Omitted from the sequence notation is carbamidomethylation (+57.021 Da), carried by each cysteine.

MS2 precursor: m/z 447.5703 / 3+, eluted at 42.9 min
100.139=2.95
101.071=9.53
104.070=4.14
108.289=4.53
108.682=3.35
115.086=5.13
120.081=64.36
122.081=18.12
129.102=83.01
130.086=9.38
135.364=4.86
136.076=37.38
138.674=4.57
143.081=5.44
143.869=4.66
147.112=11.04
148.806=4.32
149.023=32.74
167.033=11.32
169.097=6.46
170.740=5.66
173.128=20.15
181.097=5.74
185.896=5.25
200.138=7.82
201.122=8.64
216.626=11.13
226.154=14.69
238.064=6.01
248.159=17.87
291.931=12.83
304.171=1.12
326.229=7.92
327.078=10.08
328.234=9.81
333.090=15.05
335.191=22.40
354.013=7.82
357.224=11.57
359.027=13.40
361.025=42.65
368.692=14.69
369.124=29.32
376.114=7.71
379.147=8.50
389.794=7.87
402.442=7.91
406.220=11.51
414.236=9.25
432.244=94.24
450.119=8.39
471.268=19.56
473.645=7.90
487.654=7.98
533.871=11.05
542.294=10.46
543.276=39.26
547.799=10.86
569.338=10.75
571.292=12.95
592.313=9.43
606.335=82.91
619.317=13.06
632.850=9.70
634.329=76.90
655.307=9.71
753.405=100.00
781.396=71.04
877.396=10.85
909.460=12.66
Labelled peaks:
147.112 y1
248.159 y2
335.191 y3
432.244 y4
216.626 y4(2+)
201.122 b2
357.224 b3
471.268 b4
634.329 b5
781.396 b6
909.460 b7
129.102 y1-H2O
130.086 y1-NH3
414.236 y4-H2O
542.294 y5-H2O
543.276 y5-NH3
173.128 a2
606.335 a5
753.405 a6
101.071 imm. Q
120.081 imm. F
136.076 imm. Y
Peptide: SIRNYFQPSTK - very strong
Modifications: none | Formula: C60H93N17O18 | Precursor error: +0.5 ppm | Cleavages seen: 9 of 10 | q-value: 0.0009 | From protein: Nibrin (NBN, O60934) | Residues: 454-464 | Protein's organism: Homo sapiens | Neutral mass: 1339.689 Da | Residues whose order the peaks leave open: S1-I2

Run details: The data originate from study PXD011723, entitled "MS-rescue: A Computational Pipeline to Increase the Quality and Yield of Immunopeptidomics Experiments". The origin of the sample is Homo sapiens. Immunopeptidomics of the Jurkat T-cell leukemia line, in which HLA class I peptides were isolated after cell lysis with different detergents at concentrations above or below their critical micelle concentration. The data serve to test a computational pipeline that refines peptide-spectrum assignment using the HLA allele binding specificities of the cell line. Note that the peptides were measured with no protease digestion. Measured on Orbitrap Fusion Lumos.